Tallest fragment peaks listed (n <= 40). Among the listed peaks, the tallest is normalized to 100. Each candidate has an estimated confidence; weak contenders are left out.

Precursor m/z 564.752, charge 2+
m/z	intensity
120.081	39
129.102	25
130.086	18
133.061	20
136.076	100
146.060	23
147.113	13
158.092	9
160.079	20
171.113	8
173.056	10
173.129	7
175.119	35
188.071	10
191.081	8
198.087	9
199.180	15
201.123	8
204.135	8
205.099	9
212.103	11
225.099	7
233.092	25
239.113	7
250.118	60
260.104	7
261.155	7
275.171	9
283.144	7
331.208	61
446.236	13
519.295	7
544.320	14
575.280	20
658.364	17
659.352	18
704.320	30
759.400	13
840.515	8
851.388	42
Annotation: y1 = 175.119; y3 = 331.208; y4 = 446.236; y5 = 575.280; y6 = 704.320; y7 = 851.388; y1-NH3 = 158.092; b2-H2O = 260.104; a2 = 250.118; int(DG) = 173.056; immonium F = 120.081; immonium Y = 136.076
Possible sequences:
  NYFEEDGVR: 0.99
Modifications: none; Elemental formula: C49H69N13O18; Monoisotopic mass: 1127.4884 Da; Bonds covered: 6 of 8; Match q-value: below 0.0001; Species: Proteus mirabilis; Observed mass: 1127.489 Da

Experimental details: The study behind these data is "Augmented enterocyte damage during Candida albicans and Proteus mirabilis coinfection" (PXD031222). The study covers Candida albicans and Proteus mirabilis HI4320. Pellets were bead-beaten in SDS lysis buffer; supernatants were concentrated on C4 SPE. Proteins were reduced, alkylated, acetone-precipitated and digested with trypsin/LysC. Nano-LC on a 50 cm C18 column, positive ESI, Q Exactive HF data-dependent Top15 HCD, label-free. Recorded for this sample: strain: HI4320; medium: KBM cell culture medium; treatment: none (unconditioned medium); time: 5 h. The digest was prepared with trypsin. Measurements were performed with Q Exactive HF as the instrument.